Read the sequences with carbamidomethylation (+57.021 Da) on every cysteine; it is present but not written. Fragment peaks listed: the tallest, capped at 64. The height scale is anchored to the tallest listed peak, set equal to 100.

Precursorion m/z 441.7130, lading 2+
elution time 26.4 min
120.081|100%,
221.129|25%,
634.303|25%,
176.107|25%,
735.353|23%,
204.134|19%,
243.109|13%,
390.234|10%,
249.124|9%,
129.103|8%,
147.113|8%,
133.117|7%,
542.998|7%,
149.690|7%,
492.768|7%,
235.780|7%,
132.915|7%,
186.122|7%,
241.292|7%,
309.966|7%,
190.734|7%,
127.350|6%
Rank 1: FTEDSVGK
How sure: almost certain
Error: -1.8 ppm | Taxon: Trichoplusia ni
Identified fragments:
- Imm-F, 120.081
- y1-H2O, 129.103
- y1, 147.113
- y2-H2O, 186.122
- y2, 204.134
- a2, 221.129
- b2, 249.124
- y4, 390.234
- y6, 634.303
- y7, 735.353

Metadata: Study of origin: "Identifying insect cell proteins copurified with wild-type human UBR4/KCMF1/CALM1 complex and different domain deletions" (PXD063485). organism=Trichoplusia ni. The sample: strain: High Five cells; material: purified recombinant human UBR4/KCMF1/CALM1 complex with copurified insect proteins; extract: HisTrap affinity and size-exclusion purification. enzyme=trypsin. Acquisition: HCD on Orbitrap Exploris 480.